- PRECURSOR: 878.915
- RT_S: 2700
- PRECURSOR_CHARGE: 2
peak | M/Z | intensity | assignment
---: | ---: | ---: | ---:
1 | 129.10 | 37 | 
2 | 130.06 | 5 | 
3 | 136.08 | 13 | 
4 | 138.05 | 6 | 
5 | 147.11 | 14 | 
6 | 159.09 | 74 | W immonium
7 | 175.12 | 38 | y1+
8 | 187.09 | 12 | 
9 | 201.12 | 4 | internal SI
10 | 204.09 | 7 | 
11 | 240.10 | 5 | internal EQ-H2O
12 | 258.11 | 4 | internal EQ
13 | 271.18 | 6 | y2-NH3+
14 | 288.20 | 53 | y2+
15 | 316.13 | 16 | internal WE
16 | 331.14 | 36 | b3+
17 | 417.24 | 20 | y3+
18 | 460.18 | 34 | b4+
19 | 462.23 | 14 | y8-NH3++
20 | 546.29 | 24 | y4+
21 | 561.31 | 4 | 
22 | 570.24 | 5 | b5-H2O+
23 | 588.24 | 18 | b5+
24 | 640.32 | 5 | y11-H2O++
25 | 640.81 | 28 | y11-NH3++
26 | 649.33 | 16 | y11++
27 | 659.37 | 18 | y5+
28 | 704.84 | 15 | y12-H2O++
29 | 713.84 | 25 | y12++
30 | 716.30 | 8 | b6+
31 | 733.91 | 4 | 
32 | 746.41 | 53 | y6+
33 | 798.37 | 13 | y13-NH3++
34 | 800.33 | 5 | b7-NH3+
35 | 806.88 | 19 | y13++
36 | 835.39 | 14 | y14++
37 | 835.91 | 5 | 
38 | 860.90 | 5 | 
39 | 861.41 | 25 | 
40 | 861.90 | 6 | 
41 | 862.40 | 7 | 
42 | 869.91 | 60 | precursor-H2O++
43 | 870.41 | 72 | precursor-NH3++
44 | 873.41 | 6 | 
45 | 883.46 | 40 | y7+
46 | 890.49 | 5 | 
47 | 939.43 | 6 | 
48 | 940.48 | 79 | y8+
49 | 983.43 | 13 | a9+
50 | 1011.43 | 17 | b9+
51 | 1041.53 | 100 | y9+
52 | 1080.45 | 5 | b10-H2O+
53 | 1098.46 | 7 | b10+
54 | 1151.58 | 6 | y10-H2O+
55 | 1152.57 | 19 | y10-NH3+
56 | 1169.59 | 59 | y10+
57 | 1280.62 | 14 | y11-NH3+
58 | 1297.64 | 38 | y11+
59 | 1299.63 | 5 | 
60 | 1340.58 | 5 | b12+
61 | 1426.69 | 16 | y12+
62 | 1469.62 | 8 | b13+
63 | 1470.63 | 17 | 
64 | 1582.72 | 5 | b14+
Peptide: SGWEQQTGHSIEELR (99%)
Monoisotopic mass: 1755.8176 Da; Intensity explained: 86%; Backbone bonds with an ion: 14 of 14; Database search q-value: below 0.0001

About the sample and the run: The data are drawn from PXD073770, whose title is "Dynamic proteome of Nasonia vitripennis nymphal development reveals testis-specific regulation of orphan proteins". The specimen is from Nasonia vitripennis. The sample was digested using trypsin. The data come from Q Exactive HF.